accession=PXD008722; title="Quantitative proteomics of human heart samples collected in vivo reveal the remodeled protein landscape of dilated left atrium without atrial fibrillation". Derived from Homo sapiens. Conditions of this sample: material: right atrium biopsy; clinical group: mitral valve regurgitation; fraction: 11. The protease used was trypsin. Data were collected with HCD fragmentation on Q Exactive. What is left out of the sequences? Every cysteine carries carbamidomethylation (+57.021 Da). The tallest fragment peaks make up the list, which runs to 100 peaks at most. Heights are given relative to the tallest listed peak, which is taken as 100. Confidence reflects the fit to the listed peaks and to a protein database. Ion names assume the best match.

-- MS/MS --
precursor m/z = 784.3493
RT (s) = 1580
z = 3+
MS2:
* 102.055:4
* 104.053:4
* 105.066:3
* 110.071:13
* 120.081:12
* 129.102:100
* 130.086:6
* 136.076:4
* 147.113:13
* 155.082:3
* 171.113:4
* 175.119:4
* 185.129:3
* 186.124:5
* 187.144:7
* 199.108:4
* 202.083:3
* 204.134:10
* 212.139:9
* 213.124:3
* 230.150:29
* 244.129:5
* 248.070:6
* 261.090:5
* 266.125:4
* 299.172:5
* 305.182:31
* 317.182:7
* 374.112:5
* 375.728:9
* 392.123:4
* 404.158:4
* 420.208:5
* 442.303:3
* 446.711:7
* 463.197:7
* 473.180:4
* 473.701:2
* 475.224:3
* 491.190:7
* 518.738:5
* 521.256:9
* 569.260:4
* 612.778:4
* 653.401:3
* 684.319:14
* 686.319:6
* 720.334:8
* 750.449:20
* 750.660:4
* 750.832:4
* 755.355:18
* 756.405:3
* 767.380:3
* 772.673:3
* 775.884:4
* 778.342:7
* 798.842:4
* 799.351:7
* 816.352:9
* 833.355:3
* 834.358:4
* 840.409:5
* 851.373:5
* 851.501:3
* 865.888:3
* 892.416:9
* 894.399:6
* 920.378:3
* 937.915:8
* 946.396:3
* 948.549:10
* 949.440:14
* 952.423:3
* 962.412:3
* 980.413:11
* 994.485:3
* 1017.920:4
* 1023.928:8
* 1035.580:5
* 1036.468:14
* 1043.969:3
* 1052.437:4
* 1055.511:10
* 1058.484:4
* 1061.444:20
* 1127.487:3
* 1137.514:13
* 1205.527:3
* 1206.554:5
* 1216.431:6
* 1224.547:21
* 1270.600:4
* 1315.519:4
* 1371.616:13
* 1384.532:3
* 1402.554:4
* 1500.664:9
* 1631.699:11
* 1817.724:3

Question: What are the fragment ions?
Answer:
- y1+ +K, 147.11
- y2+ +G, 204.13
- y3+ +T, 305.18
- y4+ +D, 420.21
- y5+ +T, 521.26
- y6+ +Y, 684.32
- y7+ +A, 755.36
- y8+ +H, 892.42
- y8++, 446.71
- y9+ +G, 949.44
- y9++, 475.22
- y10+ +S, 1036.47
- y10++, 518.74
- y11+ +T, 1137.51
- y11++, 569.26
- y12+ +S, 1224.55
- y12++, 612.78
- y13+ +F, 1371.62
- y14+ +E, 1500.66
- y14++, 750.83
- y15+ +M, 1631.70
- y15++, 816.35
- y16++ +V, 865.89
- y17++ +G, 894.40
- y18++ +S, 937.92
- y19++ +C, 1017.92
- y20++ +S, 1061.44
- y21+++ +K, 750.66
- b2+ +TK, 230.15
- b3+ +S, 317.18
- b7+, 720.33
- b8+ +M, 851.37
- b9+ +E, 980.41
- b10+ +F, 1127.49
- b15++, 798.84
- b16++ +A, 834.36
- b19++ +YTD, 1023.93
- y1-H2O+, 129.10
- y1-NH3+, 130.09
- y2-H2O+, 186.12
- y20-H2O++, 1052.44
- b2-H2O+, 212.14
- b2-NH3+, 213.12
- b3-H2O+, 299.17
- b9-H2O+, 962.41
- a9+, 952.42
- precursor-H2O+++, 778.34
- int. SGV, 244.13
- int. SC, 248.07
- int. ME, 261.09
- int. GHA, 266.13
- int. SCSG, 392.12
- int. CSGV, 404.16
- int. KSCS, 463.20
- imm E, 102.06
- imm M, 104.05
- imm H, 110.07
- imm F, 120.08
- imm Y, 136.08
- b15++ M+1, 799.35

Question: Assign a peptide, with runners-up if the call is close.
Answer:
1. TKSCSGVMEFSTSGHAYTDTGK, 0.99